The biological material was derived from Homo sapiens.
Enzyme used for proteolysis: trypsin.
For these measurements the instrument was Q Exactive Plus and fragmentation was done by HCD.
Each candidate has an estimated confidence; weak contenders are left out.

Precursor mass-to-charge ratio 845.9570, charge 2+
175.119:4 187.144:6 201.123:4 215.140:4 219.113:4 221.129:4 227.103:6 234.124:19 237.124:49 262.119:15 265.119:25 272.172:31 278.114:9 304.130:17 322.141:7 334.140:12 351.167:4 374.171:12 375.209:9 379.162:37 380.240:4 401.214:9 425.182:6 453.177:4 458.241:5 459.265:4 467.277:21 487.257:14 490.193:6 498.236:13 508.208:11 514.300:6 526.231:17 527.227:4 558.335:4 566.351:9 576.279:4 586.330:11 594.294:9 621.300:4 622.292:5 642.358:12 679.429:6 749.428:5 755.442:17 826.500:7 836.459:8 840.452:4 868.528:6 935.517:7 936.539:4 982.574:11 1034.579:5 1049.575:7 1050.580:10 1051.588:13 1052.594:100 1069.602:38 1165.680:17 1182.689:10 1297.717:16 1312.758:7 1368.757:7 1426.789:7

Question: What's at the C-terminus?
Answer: K, that is, lysine.

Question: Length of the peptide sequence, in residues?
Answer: Residue count: 14.

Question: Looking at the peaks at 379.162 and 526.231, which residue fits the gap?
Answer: The gap equals 147.069 and corresponds to phenylalanine (F), which has a residue mass of 147.068.

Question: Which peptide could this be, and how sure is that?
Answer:
* TYNFLPEFLVSTQK[Label:2H(4)]	0.99

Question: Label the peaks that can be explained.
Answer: 227.103 int. PE; 234.124 int. NF-CO; 237.124 a2; 262.119 int. NF; 265.119 b2; 278.114 int. YN; 351.167 a3; 374.171 int. PEF; 379.162 b3; 380.240 y3; 425.182 int. YNF; 467.277 y4; 487.257 int. FLPE; 498.236 a4; 526.231 b4; 566.351 y5; 621.300 b5-H2O; 622.292 b5-NH3; 679.429 y6; 826.500 y7; 1034.579 y9-H2O; 1052.594 y9; 1165.680 y10; 1312.758 y11; 1426.789 y12

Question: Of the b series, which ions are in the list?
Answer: b2, b3 and b4.